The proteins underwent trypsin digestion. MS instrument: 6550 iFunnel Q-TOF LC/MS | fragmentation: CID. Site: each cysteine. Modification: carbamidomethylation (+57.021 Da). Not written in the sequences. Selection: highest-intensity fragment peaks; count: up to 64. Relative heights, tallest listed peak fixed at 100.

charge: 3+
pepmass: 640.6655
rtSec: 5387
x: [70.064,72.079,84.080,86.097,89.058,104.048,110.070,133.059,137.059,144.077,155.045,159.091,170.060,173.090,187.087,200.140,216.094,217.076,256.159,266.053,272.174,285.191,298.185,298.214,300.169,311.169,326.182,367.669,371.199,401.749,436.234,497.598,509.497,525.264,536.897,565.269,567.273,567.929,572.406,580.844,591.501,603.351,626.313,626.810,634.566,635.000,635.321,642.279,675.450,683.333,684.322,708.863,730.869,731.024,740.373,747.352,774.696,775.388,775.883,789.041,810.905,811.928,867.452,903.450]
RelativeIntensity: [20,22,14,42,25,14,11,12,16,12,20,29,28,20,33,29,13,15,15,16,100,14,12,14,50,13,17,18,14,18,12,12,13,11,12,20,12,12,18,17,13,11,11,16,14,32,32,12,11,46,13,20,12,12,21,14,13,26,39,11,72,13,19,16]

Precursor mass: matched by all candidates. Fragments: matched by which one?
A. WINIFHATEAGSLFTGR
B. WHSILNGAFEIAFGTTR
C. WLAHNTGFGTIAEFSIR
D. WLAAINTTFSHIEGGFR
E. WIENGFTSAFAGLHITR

The answer is D.

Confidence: near certain
Peak assignments: a2 272.17, y15 2+ 810.91, b2 300.17, y12 2+ 683.33, L/I immonium 86.10, y14 2+ iso1 775.88, p-NH3 3+ 635.00, W immonium 159.09, y14 2+ 775.39, y5 565.27, y16 2+ 867.45, y11 2+ iso1 626.81, y13-H2O 2+ 730.87, y10-NH3 2+ 567.27, y4 436.23, y9 2+ 525.26, y11 2+ 626.31, H immonium 110.07